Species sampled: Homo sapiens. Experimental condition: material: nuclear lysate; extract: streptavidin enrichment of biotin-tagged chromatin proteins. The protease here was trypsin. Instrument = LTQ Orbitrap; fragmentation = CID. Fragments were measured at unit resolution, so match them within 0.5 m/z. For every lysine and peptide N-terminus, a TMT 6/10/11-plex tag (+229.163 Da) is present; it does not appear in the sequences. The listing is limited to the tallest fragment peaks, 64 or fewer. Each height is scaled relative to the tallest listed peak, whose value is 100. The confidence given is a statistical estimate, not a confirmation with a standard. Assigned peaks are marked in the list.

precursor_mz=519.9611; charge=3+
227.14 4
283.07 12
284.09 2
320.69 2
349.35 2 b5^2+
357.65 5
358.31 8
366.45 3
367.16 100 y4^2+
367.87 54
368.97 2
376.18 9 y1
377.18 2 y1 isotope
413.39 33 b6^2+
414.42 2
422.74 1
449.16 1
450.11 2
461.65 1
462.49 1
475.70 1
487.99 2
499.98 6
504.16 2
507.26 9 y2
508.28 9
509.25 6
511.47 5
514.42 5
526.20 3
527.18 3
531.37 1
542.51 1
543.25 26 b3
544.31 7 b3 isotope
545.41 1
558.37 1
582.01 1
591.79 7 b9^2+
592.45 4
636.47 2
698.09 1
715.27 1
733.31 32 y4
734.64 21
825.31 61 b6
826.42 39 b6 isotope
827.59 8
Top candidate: AELPGQPEMK (confidence 99%)
Elemental formula: C63[13C]8H118N14[15N]2O20S | Calculated monoisotopic mass: 1556.8638 Da | Matched intensity: 64% | Source protein: Ras-responsive element-binding protein 1 (RREB1, Q92766) | Residues: 584-593 | Order not shown by the fragments: A1-L3, P4-G5, P7-E8